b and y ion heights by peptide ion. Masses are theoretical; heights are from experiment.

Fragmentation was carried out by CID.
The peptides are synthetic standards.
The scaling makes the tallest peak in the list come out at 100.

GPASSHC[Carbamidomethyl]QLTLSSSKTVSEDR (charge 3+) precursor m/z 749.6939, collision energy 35
* (706.3366,100) (y6)
* (1011.4814,85) (y18^2)
* (924.4495,79) (y16^2)
* (1036.9813,68) (b20^2)
* (855.9200,64) (y15^2)
* (979.4678,57) (b19^2)
* (967.9655,49) (y17^2)
* (1047.0000,47) (y19^2)
* (707.3250,42) (b14^2)
* (1095.5264,34) (y20^2)
* (1095.5277,34) (y10)
* (605.2889,33) (y5)
* (290.1459,27) (y2)
* (506.2205,26) (y4)
* (834.4316,26) (y7)
* (938.4149,26) (b9)
* (1008.4956,24) (y9)
* (921.4636,24) (y8)
* (821.8963,21) (b16^2)
* (1152.5466,20) (b11)
* (871.4305,20) (b17^2)
* (655.3333,20) (y12^2)
* (1039.4625,19) (b10)
* (711.8754,16) (y13^2)
* (548.2675,15) (y10^2)
* (697.2722,13) (b7)
* (604.8095,13) (y11^2)
* (775.9047,12) (y14^2)
* (576.7770,12) (b11^2)
* (1239.5786,11) (b12)
* (537.2416,11) (b6)
* (771.3725,9) (b15^2)
* (825.3308,9) (b8)
* (520.2349,9) (b10^2)
* (504.7515,8) (y9^2)
* (663.8090,8) (b13^2)
* (620.2930,8) (b12^2)
* (417.7194,8) (y7^2)
* (1309.6594,7) (y12)
* (1208.6117,7) (y11)
* (1413.6427,7) (b14)
* (461.2354,6) (y8^2)
* (1326.6107,5) (b13)
* (419.1885,5) (y3)
* (313.1506,4) (b4)
* (469.7111,3) (b9^2)
* (1422.7434,2) (y13)
* (413.1690,1) (b8^2)
* (400.1827,1) (b5)
* (226.1186,1) (b3)
* (303.1481,1) (y5^2)
* (1847.8916,1) (y16)
* (1550.8020,1) (y14)
* (1541.7377,1) (b15)
* (1710.8326,1) (y15)
* (349.1398,1) (b7^2)
* (269.1244,1) (b6^2)

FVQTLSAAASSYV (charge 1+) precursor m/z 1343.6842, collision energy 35
* (1226.6052,100) (b12)
* (889.4778,97) (b9)
* (976.5098,78) (b10)
* (818.4407,32) (b8)
* (1063.5419,25) (b11)
* (755.3570,13) (y8)
* (747.4036,9) (b7)
* (1097.5474,6) (y11)
* (969.4888,5) (y10)
* (668.3250,5) (y7)
* (597.2878,5) (y6)
* (868.4411,3) (y9)
* (676.3665,3) (b6)
* (1196.6157,1) (y12)
* (526.2507,1) (y5)
* (589.3344,1) (b5)

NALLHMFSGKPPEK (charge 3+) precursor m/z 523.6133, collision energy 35
* (692.3763,100) (y12^2)
* (635.8343,64) (y11^2)
* (579.2922,24) (y10^2)
* (299.1714,13) (b3)
* (470.2609,11) (y4)
* (727.8948,10) (y13^2)
* (510.7628,8) (y9^2)
* (186.0873,6) (b2)
* (711.8635,6) (b13^2)
* (742.4094,6) (y7)
* (655.3774,3) (y6)
* (412.2554,3) (b4)
* (914.4553,3) (b8)
* (889.4778,3) (y8)
* (1020.5182,2) (y9)
* (445.2425,2) (y8^2)
* (680.3549,2) (b6)
* (457.7313,2) (b8^2)
* (371.7083,2) (y7^2)
* (827.4233,2) (b7)
* (549.3143,1) (b5)
* (550.2895,1) (b10^2)
* (598.3559,1) (y5)
* (235.6341,1) (y4^2)
* (647.3423,1) (b12^2)
* (414.2153,1) (b7^2)
* (328.1923,1) (y6^2)
* (187.1077,1) (y3^2)
* (373.2082,1) (y3)
* (340.6811,1) (b6^2)
* (1099.5717,1) (b10)
* (971.4767,1) (b9)
* (276.1554,1) (y2)
* (275.1608,1) (b5^2)
* (1157.5771,1) (y10)
* (147.1128,1) (y1)

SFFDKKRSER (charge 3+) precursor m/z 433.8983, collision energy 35
* (533.2936,100) (y8^2)
* (402.2459,20) (y6^2)
* (459.7594,16) (y7^2)
* (235.1077,11) (b2)
* (606.8278,6) (y9^2)
* (338.1985,5) (y5^2)
* (175.1190,4) (y1)
* (563.2880,4) (b9^2)
* (497.2031,2) (b4)
* (391.1936,2) (y3)
* (274.1510,2) (y4^2)
* (382.1761,1) (b3)
* (455.2507,1) (b7^2)
* (304.1616,1) (y2)
* (377.2001,1) (b6^2)
* (547.2947,1) (y4)
* (625.2980,1) (b5)
* (675.3896,1) (y5)
* (313.1526,1) (b5^2)
* (909.4941,1) (b7)
* (753.3930,1) (b6)
* (196.1004,1) (y3^2)

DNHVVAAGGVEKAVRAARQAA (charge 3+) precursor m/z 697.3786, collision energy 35
* (812.9657,100) (y17^2)
* (763.4315,39) (y16^2)
* (862.4999,36) (y18^2)
* (727.9130,17) (y15^2)
* (367.1360,12) (b3)
* (466.2045,10) (b4)
* (764.3686,8) (b8)
* (565.2729,6) (b5)
* (521.3174,5) (y10^2)
* (636.3100,4) (b6)
* (663.8837,4) (y13^2)
* (931.0294,4) (y19^2)
* (692.3944,3) (y14^2)
* (587.3260,2) (y6)
* (674.3544,2) (b14^2)
* (707.3471,2) (b7)
* (589.3016,2) (b12^2)
* (635.3729,1) (y12^2)
* (624.8202,1) (b13^2)
* (823.4421,1) (b17^2)
* (752.4050,1) (b15^2)
* (585.8387,1) (y11^2)
* (445.2518,1) (y4)
* (821.3900,1) (b9)
* (1049.5011,1) (b11)
* (901.4926,1) (b18^2)
* (516.2889,1) (y5)
* (743.4271,1) (y7)
* (1177.5961,1) (b12)
* (913.5327,1) (y9)
* (842.4955,1) (y8)
* (920.4584,1) (b10)
* (289.1506,1) (y3)
* (457.2700,1) (y9^2)
* (965.5219,1) (b19^2)
* (372.2172,1) (y7^2)
* (525.2542,1) (b11^2)
* (1041.6276,1) (y10)
* (1001.0405,1) (b20^2)
* (283.1401,1) (b5^2)
* (411.1987,1) (b9^2)
* (230.0771,1) (b2)
* (354.1772,1) (b7^2)
* (223.1295,1) (y4^2)
* (1170.6702,1) (y11)
* (233.6059,1) (b4^2)
* (1248.6332,1) (b13)
* (294.1666,1) (y6^2)
* (1383.7815,1) (y14)
* (1347.7015,1) (b14)
* (1269.7386,1) (y12)

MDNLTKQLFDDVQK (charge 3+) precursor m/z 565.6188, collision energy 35
* (724.8908,100) (y12^2)
* (782.4043,93) (y13^2)
* (751.3621,74) (y6)
* (611.3273,63) (y10^2)
* (604.2937,54) (y5)
* (667.8694,26) (y11^2)
* (864.4462,17) (y7)
* (831.4029,14) (b7)
* (247.0747,13) (b2)
* (472.7471,13) (b8^2)
* (489.2667,13) (y4)
* (774.8718,13) (b13^2)
* (376.1847,12) (y6^2)
* (361.1176,11) (b3)
* (474.2017,11) (b4)
* (546.2813,11) (b9^2)
* (944.4870,10) (b8)
* (432.7267,9) (y7^2)
* (416.2051,9) (b7^2)
* (496.7560,8) (y8^2)
* (703.3444,7) (b6)
* (575.2494,7) (b5)
* (374.2398,6) (y3)
* (661.3083,6) (b11^2)
* (992.5048,4) (y8)
* (710.8425,2) (b12^2)
* (275.1714,1) (y2)
* (352.1758,1) (b6^2)
* (560.8035,1) (y9^2)
* (302.6505,1) (y5^2)
* (1091.5554,1) (b9)
* (1321.6093,1) (b11)
* (1206.5823,1) (b10)
* (1420.6777,1) (b12)
* (245.1370,1) (y4^2)